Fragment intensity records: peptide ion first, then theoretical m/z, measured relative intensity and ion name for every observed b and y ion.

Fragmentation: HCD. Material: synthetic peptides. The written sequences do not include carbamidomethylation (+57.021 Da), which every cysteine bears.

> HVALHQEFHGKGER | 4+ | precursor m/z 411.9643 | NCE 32
175.119	66	y1+
237.135	64	b2+
308.172	41	b3+
361.183	37	y3+
367.186	16	b9+++
408.212	39	b7++
408.867	15	y10+++
421.256	35	b4+
481.746	100	b8++
489.278	14	y4+
546.299	49	y5+
612.797	12	y10++
683.358	20	y6+

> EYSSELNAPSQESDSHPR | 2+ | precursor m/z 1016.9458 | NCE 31
175.119	3	y1+
272.172	21	y2+
496.263	24	y4+
596.220	8	b5+
698.322	10	y6+
827.364	11	y7+
827.377	11	y15++
894.384	7	b8+
952.424	6	y17++
1139.508	100	y10+
1210.545	21	y11+
1324.588	31	y12+
1437.672	10	y13+

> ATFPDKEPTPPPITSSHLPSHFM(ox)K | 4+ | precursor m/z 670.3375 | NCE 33
147.113	9	y1+
173.092	34	b2+
294.148	24	y2+
320.160	3	b3+
333.157	1	y5++
381.684	22	y6++
438.226	10	y7++
441.217	24	y3+
443.719	5	b8++
494.243	3	b9++
499.922	7	y13+++
506.755	5	y8++
532.273	44	y14+++
542.769	2	b10++
550.271	3	y9++
564.624	69	y15+++
578.276	13	y4+
593.787	2	y10++
644.311	15	y11++
660.335	8	b6+
665.308	6	y5+
700.853	6	y12++
716.370	3	y19+++
749.380	64	y13++
762.360	100	y6+
787.063	7	y21+++
789.378	47	b7+
797.906	85	y14++
836.086	5	y22+++
846.432	82	y15++
875.444	13	y7+
886.430	3	b8+
896.956	2	y16++
945.483	9	y17++
987.478	31	b9+
1012.503	5	y8+
1099.535	3	y9+
1186.567	3	y10+
1287.615	5	y11+
1497.752	6	y13+
1594.805	3	y14+

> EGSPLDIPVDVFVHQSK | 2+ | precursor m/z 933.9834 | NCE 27
147.113	1	y1+
187.071	1	b2+
234.145	2	y2+
274.103	2	b3+
362.203	4	y3+
371.156	1	b4+
484.240	5	b5+
499.262	17	y4+
578.311	4	y10++
598.331	6	y5+
599.267	19	b6+
634.854	3	y11++
692.367	1	y12++
712.351	22	b7+
745.399	8	y6+
748.909	1	y13++
797.435	20	y14++
809.404	1	b8+
840.951	2	y15++
844.468	7	y7+
869.462	1	y16++
908.472	1	b9+
959.495	5	y8+
1023.499	1	b10+
1058.563	3	y9+
1122.568	1	b11+
1155.616	100	y10+
1268.700	11	y11+
1368.705	1	b13+
1383.727	7	y12+
1496.811	1	y13+
1505.763	1	b14+
1593.864	1	y14+
1633.822	1	b15+

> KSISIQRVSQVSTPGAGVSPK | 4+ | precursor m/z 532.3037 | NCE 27
147.113	3	y1+
216.134	1	b2+
244.166	4	y2+
279.666	1	y6++
331.198	5	y3+
356.703	100	y8++
376.556	2	b10+++
407.227	5	y9++
430.266	3	y4+
438.589	5	b12+++
456.785	2	b8++
487.287	10	y5+
500.301	3	b9++
547.309	1	b16+++
558.325	6	y6+
564.330	36	b10++
599.339	1	b18+++
613.864	25	b11++
615.346	20	y7+
657.380	16	b12++
657.393	16	b6+
707.904	30	b13++
712.399	57	y8+
784.941	4	b15++
813.446	6	y9+
900.479	3	y10+
999.547	1	y11+
999.553	1	y20++

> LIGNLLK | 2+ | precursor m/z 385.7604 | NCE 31
147.113	9	y1+
227.175	9	b2+
260.197	19	y2+
284.197	1	b3+
329.218	1	y6++
373.281	7	y3+
398.240	15	b4+
487.324	3	y4+
511.324	4	b5+
544.345	100	y5+
657.429	38	y6+

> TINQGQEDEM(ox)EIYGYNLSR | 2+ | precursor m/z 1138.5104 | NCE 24
175.119	7	y1+
262.151	19	y2+
375.235	18	y3+
457.241	8	b4+
489.278	51	y4+
642.321	6	b6+
652.341	7	y5+
709.363	83	y6+
872.426	89	y7+
886.390	8	b8+
974.423	31	y16++
985.510	7	y8+
1031.445	100	y17++
1291.511	6	b11+
1404.595	17	b12+
1505.658	6	y12+